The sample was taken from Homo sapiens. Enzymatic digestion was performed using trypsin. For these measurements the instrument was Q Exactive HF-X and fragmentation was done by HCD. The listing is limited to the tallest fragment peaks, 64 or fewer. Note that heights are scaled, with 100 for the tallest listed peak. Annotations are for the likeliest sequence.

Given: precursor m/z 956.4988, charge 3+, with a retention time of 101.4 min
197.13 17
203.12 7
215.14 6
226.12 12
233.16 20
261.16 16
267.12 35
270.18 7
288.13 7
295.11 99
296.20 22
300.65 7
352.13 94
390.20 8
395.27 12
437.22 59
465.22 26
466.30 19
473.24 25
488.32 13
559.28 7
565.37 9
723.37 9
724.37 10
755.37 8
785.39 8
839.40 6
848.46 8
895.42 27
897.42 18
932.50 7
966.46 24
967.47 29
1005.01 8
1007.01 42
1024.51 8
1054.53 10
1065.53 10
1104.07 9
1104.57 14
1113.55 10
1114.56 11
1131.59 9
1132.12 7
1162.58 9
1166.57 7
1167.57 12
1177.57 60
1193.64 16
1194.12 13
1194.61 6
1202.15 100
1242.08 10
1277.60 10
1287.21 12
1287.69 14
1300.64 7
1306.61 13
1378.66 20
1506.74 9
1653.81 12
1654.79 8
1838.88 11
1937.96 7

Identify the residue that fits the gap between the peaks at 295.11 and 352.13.
Delta = 57.02; match: glycine (G) (residue mass 57.02).

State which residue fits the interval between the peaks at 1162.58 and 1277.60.
Peak-to-peak difference 115.02; matches aspartate (D), residue mass 115.03.

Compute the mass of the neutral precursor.
2866.475 Da, where the mass equals 3 times (m/z − 1.00728).

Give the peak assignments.
ion	m/z
y4	488.32
y8	932.50
y10 +TE	1162.58
y11 +D	1277.60
y12 +T	1378.66
y13 +K	1506.74
y14 +F	1653.81
y16 +NA	1838.88
y17 +V	1937.96
y18^2+ +A	1005.01
y19^2+ +V	1054.53
y20^2+ +V	1104.07
y22^2+ +PV	1202.15
y24^2+ +GI	1287.21
b2 +M(ox)F	295.11
b3 +G	352.13
b4 +I	465.22
y22-NH3^2+	1193.64
b3-CH4SO	288.13
a2	267.12
a4	437.22
int PV	197.13
int VVA	270.18
int PVV	296.20
int PVVVA	466.30
int PVVVAV	565.37
y20^2+ 13C	1104.57

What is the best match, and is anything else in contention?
{"M(ox)FGIPVVVAVNAFKTDTESELDLISR": "99%"}

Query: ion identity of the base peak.
Peak m/z 1202.15 -> y22^2+: the last 22 residues (PVVVAVNAFKTDTESELDLISR), charge 2+.